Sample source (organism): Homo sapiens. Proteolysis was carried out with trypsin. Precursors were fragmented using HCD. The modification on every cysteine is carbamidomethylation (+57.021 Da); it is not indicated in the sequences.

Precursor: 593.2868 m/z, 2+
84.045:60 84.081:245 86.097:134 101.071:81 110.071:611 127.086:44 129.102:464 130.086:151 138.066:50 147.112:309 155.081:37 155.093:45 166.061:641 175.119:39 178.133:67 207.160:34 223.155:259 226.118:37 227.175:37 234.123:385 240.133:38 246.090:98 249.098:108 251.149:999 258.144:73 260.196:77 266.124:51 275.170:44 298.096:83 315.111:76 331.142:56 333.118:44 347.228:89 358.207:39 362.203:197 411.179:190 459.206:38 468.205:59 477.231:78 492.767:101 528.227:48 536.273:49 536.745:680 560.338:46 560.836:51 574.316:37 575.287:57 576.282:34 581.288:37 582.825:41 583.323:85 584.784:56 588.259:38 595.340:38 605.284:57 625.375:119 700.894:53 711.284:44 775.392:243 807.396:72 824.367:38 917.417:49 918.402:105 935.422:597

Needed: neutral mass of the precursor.
Applying (m/z − 1.00728) × 2 yields 1184.559 Da.

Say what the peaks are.
251.149 is b2; 536.745 is y9^2; 110.071 is imm. H; 935.422 is y8; 129.102 is y1-H2O; 147.112 is y1; 223.155 is a2; 84.081 is imm. K-NH3; 775.392 is y7; 362.203 is y3; 411.179 is b3; 130.086 is y1-NH3; 86.097 is imm. L/I; 918.402 is y8-NH3; 298.096 is HC internal; 101.071 is imm. Q; 477.231 is y4; 258.144 is y2-NH3; 84.045 is imm. Q-NH3; 468.205 is b4; 605.284 is y5; 331.142 is CGL internal; 917.417 is y8-H2O; 528.227 is y9-NH3^2; 275.170 is y2; 459.206 is y8-H2O^2; 588.259 is y5-NH3; 824.367 is b7; 581.288 is b5

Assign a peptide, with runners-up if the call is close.
IHCGLQDSQK - very high, 99%

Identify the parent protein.
DNA polymerase epsilon catalytic subunit A (POLE, Q07864), residues 1933 to 1942.